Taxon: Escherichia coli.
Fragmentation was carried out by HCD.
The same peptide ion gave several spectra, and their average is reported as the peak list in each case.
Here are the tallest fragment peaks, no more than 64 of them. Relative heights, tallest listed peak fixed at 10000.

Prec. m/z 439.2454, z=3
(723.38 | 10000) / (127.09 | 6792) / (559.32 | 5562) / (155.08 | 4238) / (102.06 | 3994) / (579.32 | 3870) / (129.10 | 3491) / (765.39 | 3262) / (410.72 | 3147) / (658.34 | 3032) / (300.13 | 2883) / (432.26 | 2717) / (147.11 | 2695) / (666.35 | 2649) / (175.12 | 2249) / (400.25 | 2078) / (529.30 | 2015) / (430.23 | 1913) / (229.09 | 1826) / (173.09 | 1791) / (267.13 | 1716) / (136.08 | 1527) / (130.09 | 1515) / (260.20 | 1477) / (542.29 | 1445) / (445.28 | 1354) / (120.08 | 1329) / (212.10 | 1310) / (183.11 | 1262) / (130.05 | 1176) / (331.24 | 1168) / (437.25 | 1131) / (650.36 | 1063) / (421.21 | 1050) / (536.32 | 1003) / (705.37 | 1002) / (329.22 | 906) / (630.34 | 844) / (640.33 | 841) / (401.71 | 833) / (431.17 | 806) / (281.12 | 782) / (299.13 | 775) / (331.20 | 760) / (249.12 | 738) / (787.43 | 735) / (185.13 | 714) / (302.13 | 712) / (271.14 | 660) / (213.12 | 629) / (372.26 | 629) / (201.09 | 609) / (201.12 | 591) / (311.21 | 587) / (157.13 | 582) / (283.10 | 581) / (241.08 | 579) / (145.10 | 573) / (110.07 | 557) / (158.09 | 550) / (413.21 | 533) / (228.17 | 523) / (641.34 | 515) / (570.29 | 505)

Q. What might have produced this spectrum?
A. KVTAEEVNNALK
ID confidence: 0.99

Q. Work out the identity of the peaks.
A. 147.11 -> y(1)+ +K | 260.20 -> y(2)+ +L | 331.24 -> y(3)+ +A | 445.28 -> y(4)+ +N | 559.32 -> y(5)+ +N | 787.43 -> y(7)+ +EV | 228.17 -> b(2)+ +KV | 329.22 -> b(3)+ +T | 400.25 -> b(4)+ +A | 529.30 -> b(5)+ +E | 658.34 -> b(6)+ +E | 129.10 -> y(1)-H2O+ | 130.09 -> y(1)-NH3+ | 542.29 -> y(5)-NH3+ | 311.21 -> b(3)-H2O+ | 640.33 -> b(6)-H2O+ | 372.26 -> a(4)+ | 630.34 -> a(6)+ | 300.13 -> NNA internal | 302.13 -> TAE internal | 413.21 -> NNAL internal | 431.17 -> TAEE internal | 102.06 -> imm(E) | 641.34 -> b(6)-H2O+ isotope

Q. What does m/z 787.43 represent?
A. m/z 787.43 corresponds to y(7)+, i.e. the last 7 residues (EVNNALK), charge 1+.

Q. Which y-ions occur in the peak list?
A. y1, y2, y3, y4, y5 and y7.

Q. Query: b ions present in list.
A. b2, b3, b4, b5 and b6.